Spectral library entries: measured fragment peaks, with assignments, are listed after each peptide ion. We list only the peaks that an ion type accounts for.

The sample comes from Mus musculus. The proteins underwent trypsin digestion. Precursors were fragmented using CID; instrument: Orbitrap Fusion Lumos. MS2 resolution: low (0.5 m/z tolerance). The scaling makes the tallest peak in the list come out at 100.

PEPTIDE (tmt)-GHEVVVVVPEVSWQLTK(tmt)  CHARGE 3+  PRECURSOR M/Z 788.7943
326.78 7.6% (b4(2+))
376.28 40.6% (y1)
425.86 32.9% (b6(2+))
475.45 58.3% (b7(2+))
477.29 37.8% (y2)
478.41 5.6% (y2+i)
524.99 38.7% (b8(2+))
572.31 3.3% (y3-18)
590.32 19.6% (y3)
591.30 7.1% (y3+i)
638.05 8.0% (b10(2+))
659.05 54.4% (y9(2+))
708.58 5.7% (y10(2+))
718.36 18.5% (y4)
719.40 8.6% (y4+i)
722.08 14.2% (b12-18(2+))
731.14 23.0% (b12(2+))
751.33 5.3% (b5)
850.36 4.7% (b6)
888.35 57.8% (b14(2+))
904.42 11.7% (y5)
905.58 4.3% (y5+i)
944.87 100.0% (b15(2+))
949.35 8.1% (b7)
950.46 5.1% (b7+i)
991.40 12.4% (y6)
992.40 6.1% (y6+i)
995.36 69.7% (b16(2+))
1048.42 31.8% (b8)
1049.42 22.9% (b8+i)
1316.45 21.9% (y9)
Reliability: firm

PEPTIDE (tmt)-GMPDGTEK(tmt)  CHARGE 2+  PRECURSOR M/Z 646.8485
259.03 3.4% (a1)
287.05 18.2% (b1)
376.16 19.9% (y1)
377.09 2.3% (y1+i)
390.04 23.5% (a2 or y5(2+))
418.10 43.6% (b2)
418.91 5.1% (b2+i)
515.14 2.0% (b3)
606.30 4.0% (y3)
630.23 100.0% (b4)
631.30 6.2% (b4+i)
637.95 29.8% (precursor-18(2+))
663.28 83.0% (y4)
664.16 10.0% (y4+i)
687.17 2.1% (b5)
778.32 4.4% (y5)
788.23 3.5% (b6)
875.50 82.7% (y6)
917.34 13.4% (b7)
1006.37 5.7% (y7)
Reliability: firm